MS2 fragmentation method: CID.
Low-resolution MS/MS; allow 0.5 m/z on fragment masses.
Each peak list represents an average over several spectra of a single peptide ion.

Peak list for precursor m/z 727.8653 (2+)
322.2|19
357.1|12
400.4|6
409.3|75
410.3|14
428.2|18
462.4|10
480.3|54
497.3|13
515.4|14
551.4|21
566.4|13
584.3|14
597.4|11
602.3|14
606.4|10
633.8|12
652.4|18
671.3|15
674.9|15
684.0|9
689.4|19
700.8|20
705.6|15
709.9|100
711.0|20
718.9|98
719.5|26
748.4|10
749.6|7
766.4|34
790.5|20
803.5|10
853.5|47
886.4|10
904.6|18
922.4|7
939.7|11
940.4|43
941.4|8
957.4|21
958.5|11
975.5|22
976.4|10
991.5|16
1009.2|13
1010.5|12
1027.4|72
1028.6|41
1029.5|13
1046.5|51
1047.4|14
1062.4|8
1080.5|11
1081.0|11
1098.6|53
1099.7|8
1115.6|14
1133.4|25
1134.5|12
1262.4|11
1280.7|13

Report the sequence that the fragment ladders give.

The precursor's neutral mass is 1453.716 Da, given m/z 727.8653 and charge 2+.

y series (read from the C-terminus; start 19.018, water plus a proton):
y2 322.2: +303.2 = tentatively F + R, or M(+15.99) + R, order unknown
y3 409.3: +87.1 = S
y4 480.3: +71.0 = A
y5 551.4: +71.1 = A
y6 652.4: +101.0 = T
y7 766.4: +114.0 = N
y8 853.5: +87.1 = S
y9 940.4: +86.9 = S
y10 1027.4: +87.0 = S
y11 1098.6: +71.2 = A
Remaining mass between the last y ion and MH+: 356.1 = a gap that this step does not resolve

b series, N-terminal end first, starting from the mass of a proton (1.007):
b ion 357.1: +356.1 = a gap that this step does not resolve
b ion 428.2: +71.1 = A
b ion 515.4: +87.2 = S
b ion 602.3: +86.9 = S
b ion 689.4: +87.1 = S
b ion 803.5: +114.1 = N
b ion 904.6: +101.1 = T
b ion 975.5: +70.9 = A
b ion 1046.5: +71.0 = A
b ion 1280.7: +234.2 = a gap that this step does not resolve
Mass difference, last b ion to MH+ minus H2O: 156.0 = R

Across the two ladders, b 1280.7 to the complement of y 322.2: 147.2 = F

Together the steps give [356.1]ASSSNTAASFR, with each open stretch written as its mass.

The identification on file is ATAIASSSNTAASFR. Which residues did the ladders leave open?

ATAI weighs 356.206, for the gap of 356.1.
The whole peptide comes to 1453.716 Da, against 1453.716 measured.

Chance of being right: 0.99
Assigned peaks:
| m/z | ion |
|---|---|
| 322.2 | y2 |
| 357.1 | b4 |
| 400.4 | a5 |
| 409.3 | y3 |
| 428.2 | b5 |
| 480.3 | y4 |
| 497.3 | b6-H2O |
| 515.4 | b6 |
| 551.4 | y5 |
| 584.3 | b7-H2O |
| 602.3 | b7 |
| 606.4 | y12++ |
| 652.4 | y6 |
| 671.3 | b8-H2O |
| 689.4 | b8 |
| 718.9 | precursor-H2O++ |
| 748.4 | y7-H2O |
| 766.4 | y7 |
| 803.5 | b9 |
| 853.5 | y8 |
| 886.4 | b10-H2O |
| 904.6 | b10 |
| 922.4 | y9-H2O |
| 940.4 | y9 |
| 941.4 | y9 iso1 |
| 957.4 | b11-H2O |
| 975.5 | b11 |
| 976.4 | b11 iso1 |
| 1010.5 | y10-NH3 |
| 1027.4 | y10 |
| 1028.6 | y10 iso1 |
| 1046.5 | b12 |
| 1047.4 | b12 iso1 |
| 1080.5 | y11-H2O |
| 1098.6 | y11 |
| 1099.7 | y11 iso1 |
| 1115.6 | b13-H2O |
| 1280.7 | b14 |